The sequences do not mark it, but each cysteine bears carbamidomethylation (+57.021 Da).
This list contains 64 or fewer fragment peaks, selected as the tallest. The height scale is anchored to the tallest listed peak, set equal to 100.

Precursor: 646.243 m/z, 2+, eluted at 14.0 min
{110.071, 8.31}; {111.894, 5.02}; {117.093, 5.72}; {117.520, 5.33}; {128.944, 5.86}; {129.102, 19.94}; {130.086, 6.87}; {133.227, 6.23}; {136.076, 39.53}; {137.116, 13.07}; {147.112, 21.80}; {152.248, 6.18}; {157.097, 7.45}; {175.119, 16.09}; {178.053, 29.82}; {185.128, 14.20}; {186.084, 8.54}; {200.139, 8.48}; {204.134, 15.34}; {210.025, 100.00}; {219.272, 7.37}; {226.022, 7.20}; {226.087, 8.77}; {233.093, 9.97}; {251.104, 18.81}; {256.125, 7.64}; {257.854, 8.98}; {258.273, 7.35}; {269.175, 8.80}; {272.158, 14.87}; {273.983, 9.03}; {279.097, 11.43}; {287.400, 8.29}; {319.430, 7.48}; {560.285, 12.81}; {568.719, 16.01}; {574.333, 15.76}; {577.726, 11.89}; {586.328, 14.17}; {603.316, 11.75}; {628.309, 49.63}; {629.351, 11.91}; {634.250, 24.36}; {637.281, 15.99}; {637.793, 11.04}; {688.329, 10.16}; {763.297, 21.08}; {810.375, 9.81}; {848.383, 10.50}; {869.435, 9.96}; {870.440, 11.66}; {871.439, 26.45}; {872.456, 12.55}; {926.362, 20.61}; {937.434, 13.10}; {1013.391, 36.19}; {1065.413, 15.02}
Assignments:
136.076,immonium Y
185.128,y(1)+
251.104,a(2)+
272.158,y(2)+
279.097,b(2)+
634.250,y(5)+
763.297,y(6)+
926.362,y(7)+
1013.391,y(8)+
Peptide: YDSYESCDSR[Label:13C(6)15N(4)] (prob. 99%)
Modifications: a heavy SILAC label on R10
Molecular formula: C45[13C]6H72N10[15N]4O23S
Explained intensity: 23%
Bond coverage: 6 of 9
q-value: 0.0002
From protein: A-kinase anchor protein 8-like (AKAP8L, Q9ULX6)
Protein positions: 122-131
Organism: Homo sapiens
Order not fixed by the main ion series: Y1-D2, S6-D8

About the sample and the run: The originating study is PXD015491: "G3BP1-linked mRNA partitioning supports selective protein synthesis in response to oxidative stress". The biological source of the sample is Homo sapiens. Sample conditions: strain: PC-3; material: cells; extract: streptavidin pull-down of APEX-biotinylated proteins; silac mix: light empty-vector APEX control and heavy APEX-G3BP1. The digestion used trypsin. The measurements used Orbitrap Fusion Lumos as the mass spectrometer and HCD for fragmentation.